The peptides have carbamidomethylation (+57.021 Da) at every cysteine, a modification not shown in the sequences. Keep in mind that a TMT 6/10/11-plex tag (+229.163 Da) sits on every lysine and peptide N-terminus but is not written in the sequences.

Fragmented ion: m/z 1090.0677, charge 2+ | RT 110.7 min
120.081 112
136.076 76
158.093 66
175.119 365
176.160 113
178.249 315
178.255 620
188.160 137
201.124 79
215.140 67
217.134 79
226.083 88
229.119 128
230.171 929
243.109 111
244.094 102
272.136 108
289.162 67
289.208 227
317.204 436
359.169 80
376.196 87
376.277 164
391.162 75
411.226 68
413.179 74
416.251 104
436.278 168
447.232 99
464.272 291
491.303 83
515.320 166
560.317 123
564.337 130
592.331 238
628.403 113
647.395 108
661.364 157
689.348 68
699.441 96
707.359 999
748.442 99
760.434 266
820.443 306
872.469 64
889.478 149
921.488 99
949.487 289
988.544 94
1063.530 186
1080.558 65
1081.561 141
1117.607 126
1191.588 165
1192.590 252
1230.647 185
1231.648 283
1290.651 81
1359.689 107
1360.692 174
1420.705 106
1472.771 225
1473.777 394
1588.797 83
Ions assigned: 175.119: y1 +R, 289.162: y2 +N, 376.196: y3 +S, 447.232: y4 +A, 560.317: y5 +L, 661.364: y6 +T, 760.434: y7 +V, 889.478: y8 +E, 988.544: y9 +V, 1230.647: y11 +NQ, 1359.689: y12 +E, 1472.771: y13 +L, 317.204: b1 +S, 464.272: b2 +F, 592.331: b3 +Q, 707.359: b4 +D, 820.443: b5 +L, 949.487: b6 +E, 1063.530: b7 +N, 1191.588: b8 +Q, 1290.651: b9 +V, 158.093: y1-NH3, 272.136: y2-NH3, 359.169: y3-NH3, 689.348: b4-H2O, 289.208: a1, 436.278: a2, 564.337: a3, 921.488: a6, 1081.561: parent-NH3++, 201.124: internal VT, 215.140: internal TL, 229.119: internal DL, 243.109: internal NQ, 244.094: internal QD, 391.162: internal FQD, 120.081: immonium F, 230.171: whole tag, 1360.692: y12 iso1, 1473.777: y13 iso1
Sequences that fit:
  SFQDLENQVEVTLASNR - 99%
Mods: only the fixed ones; Elemental formula: C90[13C]4H152N25[15N]O33; Mass error: +4.1 ppm; Matched intensity: 70%; Cleavages seen: 16 of 16; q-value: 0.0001
Likely co-fragmented peptide: WVIAM(+15.99)GSCASAGGPFADSYSM(+15.99)LTGVDK (3+, m/z 1090.20): 376.277: y1, 491.303: y2, 515.320: b2, 628.403: b3, 647.395: y4, 699.441: b4, 748.442: y5

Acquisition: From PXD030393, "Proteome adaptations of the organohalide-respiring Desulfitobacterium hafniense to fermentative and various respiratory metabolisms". Taxon: Desulfitobacterium hafniense DCB-2. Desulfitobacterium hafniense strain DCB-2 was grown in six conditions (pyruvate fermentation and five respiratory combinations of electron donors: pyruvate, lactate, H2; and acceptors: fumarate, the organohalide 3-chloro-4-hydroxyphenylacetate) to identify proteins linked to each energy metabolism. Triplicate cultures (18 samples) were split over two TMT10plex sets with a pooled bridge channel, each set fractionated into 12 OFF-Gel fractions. The sample: strain: DCB-2; material: cells; extract: OFF-Gel peptide fraction; fraction: 01. The proteins underwent trypsin digestion. These are HCD spectra acquired on Orbitrap Fusion Lumos.